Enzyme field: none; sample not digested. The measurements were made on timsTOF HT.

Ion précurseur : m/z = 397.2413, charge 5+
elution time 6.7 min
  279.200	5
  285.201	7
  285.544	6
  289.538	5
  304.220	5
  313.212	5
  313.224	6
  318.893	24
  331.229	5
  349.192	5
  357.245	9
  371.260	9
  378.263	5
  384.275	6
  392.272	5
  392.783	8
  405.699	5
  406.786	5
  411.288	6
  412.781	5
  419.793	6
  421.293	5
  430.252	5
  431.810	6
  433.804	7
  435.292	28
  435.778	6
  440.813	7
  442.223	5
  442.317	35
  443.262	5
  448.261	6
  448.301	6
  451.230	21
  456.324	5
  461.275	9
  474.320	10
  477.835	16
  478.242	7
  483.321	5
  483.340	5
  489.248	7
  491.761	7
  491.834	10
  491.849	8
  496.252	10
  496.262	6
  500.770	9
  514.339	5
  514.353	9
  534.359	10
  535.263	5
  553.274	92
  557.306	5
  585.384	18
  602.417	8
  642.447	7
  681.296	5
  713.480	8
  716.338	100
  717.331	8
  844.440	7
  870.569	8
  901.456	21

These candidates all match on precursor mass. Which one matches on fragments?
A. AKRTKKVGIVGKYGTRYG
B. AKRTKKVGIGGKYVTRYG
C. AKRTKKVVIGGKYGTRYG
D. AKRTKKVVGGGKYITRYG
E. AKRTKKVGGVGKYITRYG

Option A.

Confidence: near certain
Peak assignments:
y6: 716.338
y5: 553.274
b8++: 435.292
y8: 901.456
y8++: 451.230
b5: 585.384
y4: 496.252
b9++: 491.834
b6++: 357.245
y9++: 500.770
b6: 713.480
y7: 844.440
y4-H2O: 478.242
y9-H2O++: 491.761
b9-NH3++: 483.321
y5-H2O: 535.263
y10++: 557.306
y8-H2O++: 442.223